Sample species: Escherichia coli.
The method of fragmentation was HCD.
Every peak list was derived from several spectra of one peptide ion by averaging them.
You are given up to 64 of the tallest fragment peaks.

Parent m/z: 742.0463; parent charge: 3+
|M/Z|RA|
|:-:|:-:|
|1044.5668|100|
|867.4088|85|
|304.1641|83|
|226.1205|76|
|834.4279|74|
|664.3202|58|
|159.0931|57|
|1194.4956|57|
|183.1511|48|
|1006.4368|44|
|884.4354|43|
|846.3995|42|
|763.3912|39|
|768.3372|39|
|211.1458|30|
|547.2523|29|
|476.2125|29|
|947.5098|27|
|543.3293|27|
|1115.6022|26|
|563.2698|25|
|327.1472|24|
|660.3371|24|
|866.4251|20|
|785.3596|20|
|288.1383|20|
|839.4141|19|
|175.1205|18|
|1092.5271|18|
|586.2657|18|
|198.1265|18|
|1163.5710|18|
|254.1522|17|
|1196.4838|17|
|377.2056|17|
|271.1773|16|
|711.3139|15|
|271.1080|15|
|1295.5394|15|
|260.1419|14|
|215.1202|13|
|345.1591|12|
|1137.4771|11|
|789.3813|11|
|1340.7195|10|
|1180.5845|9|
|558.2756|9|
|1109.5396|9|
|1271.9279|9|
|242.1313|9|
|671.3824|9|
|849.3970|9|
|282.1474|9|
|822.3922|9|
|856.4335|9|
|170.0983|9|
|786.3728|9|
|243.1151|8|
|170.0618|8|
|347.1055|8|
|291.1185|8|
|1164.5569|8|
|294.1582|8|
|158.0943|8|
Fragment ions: {"int PL-CO": 183.1511, "int PQ-CO": 198.1265, "int PL": 211.1458, "int PQ": 226.1205, "int GVP": 254.1522, "y3": 377.2056, "y5": 563.2698, "y6": 664.3202, "b5-NH3": 711.3139, "y7": 763.3912, "b6-NH3": 768.3372, "b6": 785.3596, "b6 isotope": 786.3728, "y8": 834.4279, "a7": 856.4335, "b7-H2O": 866.4251, "b7-NH3": 867.4088, "b7": 884.4354, "y9": 947.5098, "y10": 1044.5668, "b9-NH3": 1092.5271, "b9": 1109.5396, "y11": 1115.6022, "b10-NH3": 1163.5710, "b10-NH3 isotope": 1164.5569, "b10": 1180.5845, "y13": 1340.7195}
Assignment: QIYEH[Carbamidomethyl]GVPQAPLAVTGETEK, probability 75%; or QIYE[Carbamidomethyl]HGVPQAPLAVTGETEK, probability 15%; or [Carbamidomethyl]-QIYEHGVPQAPLAVTGETEK, probability 10%
Too few site-determining ions to place the modification firmly.
From protein: DNA gyrase subunit B (gyrB, P0AES6)